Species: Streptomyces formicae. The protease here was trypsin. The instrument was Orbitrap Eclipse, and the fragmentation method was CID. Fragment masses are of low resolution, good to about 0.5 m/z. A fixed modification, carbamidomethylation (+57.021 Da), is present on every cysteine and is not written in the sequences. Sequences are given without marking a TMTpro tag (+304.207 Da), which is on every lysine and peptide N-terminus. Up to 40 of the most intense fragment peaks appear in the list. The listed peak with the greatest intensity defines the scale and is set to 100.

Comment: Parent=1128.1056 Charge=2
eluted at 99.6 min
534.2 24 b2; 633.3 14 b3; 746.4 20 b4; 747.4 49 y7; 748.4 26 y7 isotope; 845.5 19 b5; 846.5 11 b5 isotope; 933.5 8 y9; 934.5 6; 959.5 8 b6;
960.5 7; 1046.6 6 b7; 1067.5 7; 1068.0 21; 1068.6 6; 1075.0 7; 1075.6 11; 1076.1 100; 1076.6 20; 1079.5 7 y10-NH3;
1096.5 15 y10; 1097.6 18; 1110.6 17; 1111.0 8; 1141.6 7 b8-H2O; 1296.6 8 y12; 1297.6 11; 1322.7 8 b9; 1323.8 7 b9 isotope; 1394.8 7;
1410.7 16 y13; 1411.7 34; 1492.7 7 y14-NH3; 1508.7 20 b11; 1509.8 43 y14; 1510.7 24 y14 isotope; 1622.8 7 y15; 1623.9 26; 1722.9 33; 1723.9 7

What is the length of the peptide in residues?
18 residues long.

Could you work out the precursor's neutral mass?
With 1.00728 as the proton mass, (m/z − 1.00728) × 2 = 2254.197 Da.

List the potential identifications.
NDVLVNSIYADGLMSLAR
Confidence: firm, 99%
Also possible: none close

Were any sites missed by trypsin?
No missed cleavages.

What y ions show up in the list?
y7, y9, y10, y12, y13, y14 and y15.

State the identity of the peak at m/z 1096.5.
The peak at m/z 1096.5 is assigned to y10, which represents the last 10 residues (YADGLMSLAR), charge 1+.

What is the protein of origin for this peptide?
Mannosylglycerate hydrolase MGH1-like glycoside hydrolase domain-containing protein (KY5_0712, A0A291Q1W1), residues 224 to 241.